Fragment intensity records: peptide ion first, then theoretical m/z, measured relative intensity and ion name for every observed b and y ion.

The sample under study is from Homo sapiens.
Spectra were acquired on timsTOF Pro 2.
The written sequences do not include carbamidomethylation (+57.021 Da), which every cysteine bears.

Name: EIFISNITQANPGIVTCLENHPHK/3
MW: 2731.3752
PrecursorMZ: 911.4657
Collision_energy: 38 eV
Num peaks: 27
243.13 43 b2
284.17 11 y2
381.22 41 y3
390.20 46 b3
503.29 42 b4
518.28 10 y4
590.32 7 b5
632.33 30 y5
702.86 38 y12^2
704.36 26 b6
751.38 64 y13^2
808.40 9 y14^2
817.45 31 b7
843.92 37 y15^2
874.45 45 y7
907.95 24 y16^2
918.49 13 b8
958.48 100 y17^2
1015.02 34 y18^2
1034.48 34 y8
1072.04 51 y19^2
1115.56 52 y20^2
1117.59 22 b10
1135.53 41 y9
1172.10 41 y21^2
1245.63 64 y22^2
1501.76 32 y13

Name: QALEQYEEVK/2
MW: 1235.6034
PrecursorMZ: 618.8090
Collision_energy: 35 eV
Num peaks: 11
313.19 49 b3
375.22 62 y3
504.27 79 y4
570.29 45 b5
667.33 83 y5
733.35 54 b6
795.39 78 y6
862.39 59 b7
924.43 100 y7
1037.52 44 y8
1108.55 31 y9

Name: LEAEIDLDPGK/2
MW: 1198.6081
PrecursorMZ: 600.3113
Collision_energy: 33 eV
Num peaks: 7
314.17 63 b3
556.30 30 b5
644.33 14 y6
757.41 100 y7
886.45 41 y8
957.49 64 y9
1053.51 44 b10

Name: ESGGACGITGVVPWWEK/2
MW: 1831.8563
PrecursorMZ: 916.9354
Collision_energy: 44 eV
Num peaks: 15
402.16 35 b5
462.23 49 y3
562.19 33 b6
619.21 32 b7
648.31 26 y4
732.30 28 b8
745.37 100 y5
833.35 22 b9
844.44 16 y6
890.37 31 b10
989.44 29 b11
1000.53 39 y8
1101.57 64 y9
1271.68 24 y11
1559.77 26 y14

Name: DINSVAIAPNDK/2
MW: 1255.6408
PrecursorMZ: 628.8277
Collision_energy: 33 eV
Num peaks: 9
430.19 48 b4
473.24 47 y4
529.26 91 b5
544.27 68 y5
657.36 59 y6
728.39 100 y7
827.46 60 y8
914.49 37 y9
1028.54 59 y10

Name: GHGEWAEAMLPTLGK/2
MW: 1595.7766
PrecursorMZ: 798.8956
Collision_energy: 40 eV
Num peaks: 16
252.11 100 b3
317.22 77 y3
381.15 90 b4
418.27 71 y4
515.32 68 y5
567.23 28 b5
628.40 58 y6
638.27 47 b6
767.31 100 b7
838.35 65 b8
959.52 32 y9
969.39 53 b9
1030.56 46 y10
1082.47 56 b10
1393.66 66 b13
1402.70 61 y13

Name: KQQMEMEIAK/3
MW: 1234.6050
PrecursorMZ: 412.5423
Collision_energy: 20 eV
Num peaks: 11
257.16 63 b2
360.68 70 y6^2
385.22 45 b3
426.20 33 y7^2
490.23 51 y8^2
516.26 39 b4
545.26 46 b9^2
554.26 75 y9^2
591.32 33 y5
720.36 100 y6
851.40 23 y7

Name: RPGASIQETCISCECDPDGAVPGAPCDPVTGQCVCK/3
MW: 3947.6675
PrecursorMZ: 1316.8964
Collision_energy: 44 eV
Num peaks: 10
710.80 13 y12^2
823.36 53 y15^2
852.37 38 y7
872.89 60 y16^2
940.48 46 b9
1042.96 41 y20^2
1048.49 72 y9
1100.52 40 b10
1152.49 100 b21^2
1420.60 31 y12

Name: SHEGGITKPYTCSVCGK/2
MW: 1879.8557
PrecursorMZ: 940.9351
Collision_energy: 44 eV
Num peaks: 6
364.16 56 y3
468.18 100 b5
581.27 44 b6
682.32 38 b7
810.41 38 b8
1071.46 43 y9